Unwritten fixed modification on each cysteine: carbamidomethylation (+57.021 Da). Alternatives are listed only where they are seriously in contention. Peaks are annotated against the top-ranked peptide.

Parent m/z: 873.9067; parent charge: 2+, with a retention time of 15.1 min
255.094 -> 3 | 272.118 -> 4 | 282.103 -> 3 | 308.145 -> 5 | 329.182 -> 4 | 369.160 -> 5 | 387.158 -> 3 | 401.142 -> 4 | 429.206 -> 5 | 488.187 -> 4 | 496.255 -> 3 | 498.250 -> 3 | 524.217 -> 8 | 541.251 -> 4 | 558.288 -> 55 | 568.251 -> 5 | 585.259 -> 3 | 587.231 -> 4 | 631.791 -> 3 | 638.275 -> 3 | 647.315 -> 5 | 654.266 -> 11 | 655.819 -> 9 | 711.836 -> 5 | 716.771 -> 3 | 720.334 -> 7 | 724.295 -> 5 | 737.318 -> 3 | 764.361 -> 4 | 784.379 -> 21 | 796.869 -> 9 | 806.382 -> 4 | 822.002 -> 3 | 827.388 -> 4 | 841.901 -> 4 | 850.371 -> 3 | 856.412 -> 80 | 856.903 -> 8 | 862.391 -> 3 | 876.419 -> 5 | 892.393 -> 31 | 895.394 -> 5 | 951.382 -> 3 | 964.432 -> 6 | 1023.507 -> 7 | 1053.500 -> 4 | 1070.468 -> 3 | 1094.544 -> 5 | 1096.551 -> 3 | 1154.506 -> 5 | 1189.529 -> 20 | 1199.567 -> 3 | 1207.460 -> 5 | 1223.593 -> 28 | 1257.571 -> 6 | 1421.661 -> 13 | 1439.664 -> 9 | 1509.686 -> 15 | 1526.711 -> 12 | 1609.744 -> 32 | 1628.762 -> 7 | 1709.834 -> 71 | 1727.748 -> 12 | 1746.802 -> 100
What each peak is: y3 +STT 308.15; y5 +SE 524.22; y7 +AE 724.30; y9 +PA 892.39; y12 +PEA 1189.53; b3 +KAE 329.18; b6 +GTA 558.29; b8 +PE 784.38; b11 +APA 1023.51; b12 +A 1094.54; b13 +E 1223.59; b14^2+ +S 655.82; b15 +E 1439.66; b15^2+ 720.33; b16 +S 1526.71; b6-NH3 541.25; b15-H2O 1421.66; b15-NH3^2+ 711.84; b16-NH3 1509.69; b17-H2O 1609.74; parent 1746.80
Best hit: KAEGTAPEAPAAESESTT - 99%
Mods: none
Chemical formula: C71H115N19O32
Intensity explained: 54%
Protein: Large ribosomal subunit protein bL17 (rplQ, A5FN14)
Species: Flavobacterium johnsoniae
Observed mass: 1745.799 Da
Peptide ends: one end was not made by the enzyme

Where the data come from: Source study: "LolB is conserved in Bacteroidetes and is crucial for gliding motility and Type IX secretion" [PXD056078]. This one is from Flavobacterium johnsoniae. Digestion protease: trypsin. These spectra were measured on timsTOF Pro.